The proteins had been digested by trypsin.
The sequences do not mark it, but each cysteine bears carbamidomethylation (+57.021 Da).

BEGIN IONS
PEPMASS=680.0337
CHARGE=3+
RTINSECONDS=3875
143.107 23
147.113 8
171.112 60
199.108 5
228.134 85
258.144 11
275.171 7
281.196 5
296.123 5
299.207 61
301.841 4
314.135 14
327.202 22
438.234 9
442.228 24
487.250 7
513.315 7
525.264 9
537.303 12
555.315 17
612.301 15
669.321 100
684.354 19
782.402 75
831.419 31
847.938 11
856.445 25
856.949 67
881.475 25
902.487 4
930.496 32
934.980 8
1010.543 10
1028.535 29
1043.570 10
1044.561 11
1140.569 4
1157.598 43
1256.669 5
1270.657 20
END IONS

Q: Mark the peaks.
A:
147.113  y1
275.171  y2
438.234  y3
525.264  y4
612.301  y5
669.321  y6
782.402  y7
881.475  y8
1028.535  y9
1270.657  y11
856.445  y15++
171.112  b2
228.134  b3
327.202  b4
1010.543  b10
1256.669  b12
258.144  y2-NH3
1140.569  y10-NH3
847.938  y15-NH3++
299.207  a4
199.108  internal PT
296.123  internal PTD-H2O
314.135  internal PTD
442.228  internal PTDK
555.315  internal PTDKL
684.354  internal PTDKLE

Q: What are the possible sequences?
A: AVGVPTDKLEFVLGSSYQK
Assignment confidence: 99%